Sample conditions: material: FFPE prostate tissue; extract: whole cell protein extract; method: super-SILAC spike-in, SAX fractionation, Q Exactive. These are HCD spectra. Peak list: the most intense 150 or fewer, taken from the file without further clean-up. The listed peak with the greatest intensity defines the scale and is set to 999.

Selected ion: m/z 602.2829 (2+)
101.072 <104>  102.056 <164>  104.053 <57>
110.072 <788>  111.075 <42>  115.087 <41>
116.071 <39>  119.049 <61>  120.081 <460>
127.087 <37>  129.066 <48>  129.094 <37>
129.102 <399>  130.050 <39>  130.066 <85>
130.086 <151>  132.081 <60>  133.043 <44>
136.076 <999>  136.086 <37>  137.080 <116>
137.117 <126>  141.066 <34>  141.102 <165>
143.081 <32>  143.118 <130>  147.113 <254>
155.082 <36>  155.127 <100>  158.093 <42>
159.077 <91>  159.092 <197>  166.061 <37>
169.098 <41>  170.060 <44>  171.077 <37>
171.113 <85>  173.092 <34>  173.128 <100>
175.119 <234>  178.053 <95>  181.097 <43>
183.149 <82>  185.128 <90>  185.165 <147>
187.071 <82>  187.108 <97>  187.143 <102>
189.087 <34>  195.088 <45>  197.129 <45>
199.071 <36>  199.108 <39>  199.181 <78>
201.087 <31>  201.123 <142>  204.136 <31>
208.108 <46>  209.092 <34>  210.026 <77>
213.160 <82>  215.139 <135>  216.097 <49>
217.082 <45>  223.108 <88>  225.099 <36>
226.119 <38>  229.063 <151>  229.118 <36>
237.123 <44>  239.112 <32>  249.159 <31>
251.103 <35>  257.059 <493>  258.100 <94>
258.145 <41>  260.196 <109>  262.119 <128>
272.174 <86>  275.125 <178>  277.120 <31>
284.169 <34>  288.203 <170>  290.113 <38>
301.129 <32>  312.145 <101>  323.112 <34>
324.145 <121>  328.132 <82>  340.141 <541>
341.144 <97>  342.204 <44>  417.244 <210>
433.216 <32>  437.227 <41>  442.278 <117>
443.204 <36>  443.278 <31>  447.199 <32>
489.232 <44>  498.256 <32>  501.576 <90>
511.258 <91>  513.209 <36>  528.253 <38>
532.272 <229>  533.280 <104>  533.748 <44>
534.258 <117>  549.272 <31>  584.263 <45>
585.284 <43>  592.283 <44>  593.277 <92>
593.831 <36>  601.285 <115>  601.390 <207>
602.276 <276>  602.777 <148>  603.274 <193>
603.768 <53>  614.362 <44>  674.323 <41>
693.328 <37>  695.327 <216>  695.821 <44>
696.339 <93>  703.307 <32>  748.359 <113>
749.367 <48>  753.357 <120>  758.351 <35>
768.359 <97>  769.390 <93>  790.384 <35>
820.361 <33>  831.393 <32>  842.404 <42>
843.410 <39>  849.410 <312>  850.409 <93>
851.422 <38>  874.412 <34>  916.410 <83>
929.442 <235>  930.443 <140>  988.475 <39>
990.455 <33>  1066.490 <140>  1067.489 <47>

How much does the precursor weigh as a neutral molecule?
The value is 1202.551 Da, the product of (m/z − 1.00728) and 2.

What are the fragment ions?
y_1 at 175.119; y_2 at 288.203; y_3 at 417.244; y_4 at 532.272; y_5 at 695.327; y_6 at 842.404; y_7 at 929.442; y_8 at 1066.490; y_8++ at 533.748; b_2 at 275.125; y_1-NH3 at 158.093; parent-H2O++ at 593.277; parent++ at 602.276; immonium E at 102.056; immonium H at 110.072; immonium F at 120.081; immonium Y at 136.076; immonium H M+1 at 111.075; immonium Y M+1 at 137.080; y_4 M+1 at 533.280; parent++ M+1 at 602.777; parent++ M+2 at 603.274; y_6 M+1 at 843.410; y_7 M+1 at 930.443; y_8 M+1 at 1067.489

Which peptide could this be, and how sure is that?
HHSFYN[Deamidated]ELR
Confidence: 99%